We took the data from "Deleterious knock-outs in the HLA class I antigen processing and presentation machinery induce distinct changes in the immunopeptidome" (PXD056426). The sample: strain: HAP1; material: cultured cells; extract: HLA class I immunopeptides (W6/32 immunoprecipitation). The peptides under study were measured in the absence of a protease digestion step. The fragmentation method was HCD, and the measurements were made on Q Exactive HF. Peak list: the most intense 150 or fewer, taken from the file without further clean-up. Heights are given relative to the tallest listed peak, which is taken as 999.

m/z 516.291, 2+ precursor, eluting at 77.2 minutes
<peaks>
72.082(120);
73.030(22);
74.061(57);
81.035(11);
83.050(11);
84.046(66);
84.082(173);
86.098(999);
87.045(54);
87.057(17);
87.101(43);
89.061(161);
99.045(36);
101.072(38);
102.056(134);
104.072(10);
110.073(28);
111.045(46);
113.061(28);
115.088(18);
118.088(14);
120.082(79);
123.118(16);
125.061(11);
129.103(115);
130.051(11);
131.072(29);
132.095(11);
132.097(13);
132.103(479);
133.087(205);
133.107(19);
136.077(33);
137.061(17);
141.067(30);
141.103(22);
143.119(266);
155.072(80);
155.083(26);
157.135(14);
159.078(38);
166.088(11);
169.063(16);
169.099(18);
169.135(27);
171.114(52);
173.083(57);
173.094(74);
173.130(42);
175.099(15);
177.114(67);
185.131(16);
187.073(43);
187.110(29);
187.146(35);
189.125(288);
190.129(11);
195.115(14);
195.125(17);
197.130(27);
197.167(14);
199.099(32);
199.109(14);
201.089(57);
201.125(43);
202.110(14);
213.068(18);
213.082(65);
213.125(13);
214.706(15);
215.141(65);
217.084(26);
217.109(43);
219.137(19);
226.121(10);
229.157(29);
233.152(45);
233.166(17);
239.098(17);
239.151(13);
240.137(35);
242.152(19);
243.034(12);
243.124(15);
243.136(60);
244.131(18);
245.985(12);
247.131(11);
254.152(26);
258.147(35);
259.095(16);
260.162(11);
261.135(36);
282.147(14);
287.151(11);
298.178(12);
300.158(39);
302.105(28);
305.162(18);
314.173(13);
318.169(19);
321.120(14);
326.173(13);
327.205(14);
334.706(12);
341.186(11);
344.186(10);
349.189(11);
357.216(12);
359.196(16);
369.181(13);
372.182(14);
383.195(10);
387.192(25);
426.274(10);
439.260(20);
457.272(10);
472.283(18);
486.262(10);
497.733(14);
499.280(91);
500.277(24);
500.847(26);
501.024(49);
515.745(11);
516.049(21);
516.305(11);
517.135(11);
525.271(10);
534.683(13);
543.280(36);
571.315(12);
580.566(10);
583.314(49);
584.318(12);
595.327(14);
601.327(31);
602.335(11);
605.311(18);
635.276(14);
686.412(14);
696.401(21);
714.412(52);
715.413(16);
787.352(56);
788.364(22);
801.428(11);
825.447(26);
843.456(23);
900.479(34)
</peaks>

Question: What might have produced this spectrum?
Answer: {"KEELTLEGI": "almost certain, 99%"}

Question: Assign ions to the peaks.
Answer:
  132.103 y1 +I
  189.125 y2 +G
  318.169 y3 +E
  258.147 b2 +KE
  387.192 b3 +E
  500.277 b4 +L
  601.327 b5 +T
  714.412 b6 +L
  843.456 b7 +E
  900.479 b8 +G
  171.114 y2-H2O
  300.158 y3-H2O
  240.137 b2-H2O
  369.181 b3-H2O
  583.314 b5-H2O
  696.401 b6-H2O
  825.447 b7-H2O
  359.196 a3
  472.283 a4
  686.412 a6
  326.173 ELT-H2O internal
  344.186 ELT internal
  372.182 EEL internal
  457.272 ELTL internal
  74.061 imm T
  84.046 imm E-H2O
  84.082 imm K-NH3
  86.098 imm L/I
  102.056 imm E
  87.101 imm L/I isotope
  133.107 y1 isotope
  190.129 y2 isotope
  584.318 b5-H2O isotope
  602.335 b5 isotope
  715.413 b6 isotope

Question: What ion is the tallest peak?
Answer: m/z 86.098 represents imm L/I, namely the immonium ion of leucine or isoleucine.

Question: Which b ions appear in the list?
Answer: b2, b3, b4, b5, b6, b7 and b8.

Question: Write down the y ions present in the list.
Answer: y1, y2 and y3.